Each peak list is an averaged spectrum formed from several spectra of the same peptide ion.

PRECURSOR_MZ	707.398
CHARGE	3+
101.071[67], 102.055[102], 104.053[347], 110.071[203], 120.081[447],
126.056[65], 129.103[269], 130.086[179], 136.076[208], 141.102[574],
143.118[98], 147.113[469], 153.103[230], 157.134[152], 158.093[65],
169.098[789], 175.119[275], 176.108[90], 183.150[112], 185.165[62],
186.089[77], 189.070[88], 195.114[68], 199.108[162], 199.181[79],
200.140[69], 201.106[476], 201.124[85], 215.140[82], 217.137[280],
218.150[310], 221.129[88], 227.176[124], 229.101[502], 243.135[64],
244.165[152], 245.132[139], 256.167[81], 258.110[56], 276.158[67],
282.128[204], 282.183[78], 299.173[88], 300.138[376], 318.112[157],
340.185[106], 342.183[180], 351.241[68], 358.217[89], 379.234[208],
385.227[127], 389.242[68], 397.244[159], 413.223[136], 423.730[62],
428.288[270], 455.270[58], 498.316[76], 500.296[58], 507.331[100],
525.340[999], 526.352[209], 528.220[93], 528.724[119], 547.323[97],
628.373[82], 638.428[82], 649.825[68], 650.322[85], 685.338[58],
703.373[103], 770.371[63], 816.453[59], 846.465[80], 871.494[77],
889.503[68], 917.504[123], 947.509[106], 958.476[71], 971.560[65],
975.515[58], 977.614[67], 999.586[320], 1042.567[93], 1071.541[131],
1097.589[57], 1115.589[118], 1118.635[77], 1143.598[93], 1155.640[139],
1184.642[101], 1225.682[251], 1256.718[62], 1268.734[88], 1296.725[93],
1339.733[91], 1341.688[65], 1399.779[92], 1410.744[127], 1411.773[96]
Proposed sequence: APMILALANPEPEILPPLAK + a sodium ion in place of a proton (+21.982 Da) (site open), probability 99%
From protein: NADP-dependent malic enzyme (maeB, P76558)
Residues: 280-299
Organism: Escherichia coli
Peaks accounted for:
m/z 102.055: immonium E
m/z 104.053: immonium M
m/z 129.103: y1-H2O
m/z 130.086: y1-NH3
m/z 141.102: a2
m/z 147.113: y1
m/z 169.098: b2
m/z 200.140: y2-H2O
m/z 201.124: y2-NH3
m/z 218.150: y2
m/z 256.167: internal ALA
m/z 282.128: b3-H2O
m/z 282.183: internal PLA
m/z 299.173: internal LAN
m/z 300.138: b3
m/z 342.183: internal PMI
m/z 358.217: internal MIL
m/z 379.234: internal PPLA
m/z 385.227: a4
m/z 413.223: b4
m/z 428.288: y4
m/z 455.270: internal PMIL
m/z 500.296: y9²⁺
m/z 525.340: y5
m/z 526.352: y5 iso1
m/z 638.428: y6
m/z 999.586: y9
m/z 1225.682: y11
m/z 1339.733: y12

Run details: The sample derives from Escherichia coli. Note that fragmentation was by HCD.